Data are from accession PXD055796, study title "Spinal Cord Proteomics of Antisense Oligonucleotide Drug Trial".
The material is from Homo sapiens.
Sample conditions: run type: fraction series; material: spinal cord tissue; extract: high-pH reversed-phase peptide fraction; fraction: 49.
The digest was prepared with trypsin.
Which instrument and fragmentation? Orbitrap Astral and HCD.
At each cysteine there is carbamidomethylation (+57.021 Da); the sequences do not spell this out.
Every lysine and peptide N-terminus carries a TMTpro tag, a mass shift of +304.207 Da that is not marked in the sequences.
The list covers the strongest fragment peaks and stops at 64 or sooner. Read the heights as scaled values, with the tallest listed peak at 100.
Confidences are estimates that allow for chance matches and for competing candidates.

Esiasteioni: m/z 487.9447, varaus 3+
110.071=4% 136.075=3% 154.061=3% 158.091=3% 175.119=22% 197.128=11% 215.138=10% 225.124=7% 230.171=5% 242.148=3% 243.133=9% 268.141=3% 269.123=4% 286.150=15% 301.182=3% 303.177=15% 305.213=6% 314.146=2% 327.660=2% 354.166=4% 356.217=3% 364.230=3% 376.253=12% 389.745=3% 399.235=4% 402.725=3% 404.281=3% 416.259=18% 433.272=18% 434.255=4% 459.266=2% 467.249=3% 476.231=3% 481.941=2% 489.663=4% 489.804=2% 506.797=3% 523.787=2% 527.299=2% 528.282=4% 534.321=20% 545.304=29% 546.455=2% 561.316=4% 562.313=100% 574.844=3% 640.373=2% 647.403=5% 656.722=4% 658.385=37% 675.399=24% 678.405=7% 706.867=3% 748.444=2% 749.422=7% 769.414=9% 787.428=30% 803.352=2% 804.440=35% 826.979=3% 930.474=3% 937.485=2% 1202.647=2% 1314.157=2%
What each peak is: 158.091 [y1-17]; 175.119 [y1]; 215.138 [EI-28 internal]; 225.124 [EI-18 internal]; 242.148 [LQ internal]; 243.133 [EI internal]; 286.150 [y2-17]; 303.177 [y2]; 305.213 [intact tag]; 356.217 [IEL internal]; 376.253 [b1]; 399.235 [y3-17]; 416.259 [y3]; 433.272 [b2]; 481.941 [precursor-18^3+]; 534.321 [a3]; 545.304 [y4]; 562.313 [b3]; 640.373 [y5-18]; 647.403 [a4]; 658.385 [y5]; 675.399 [b4]; 769.414 [y6-18]; 787.428 [y6]; 804.440 [b5]
Top hit: AGEIELELQR
Chance of being right: 99%
Could also be: none found
PTMs: only the fixed ones | Precursor mass error: -2.5 ppm | Backbone bonds with an ion: 9 of 9 | Taxon: Homo sapiens | Stretches of unproven order: none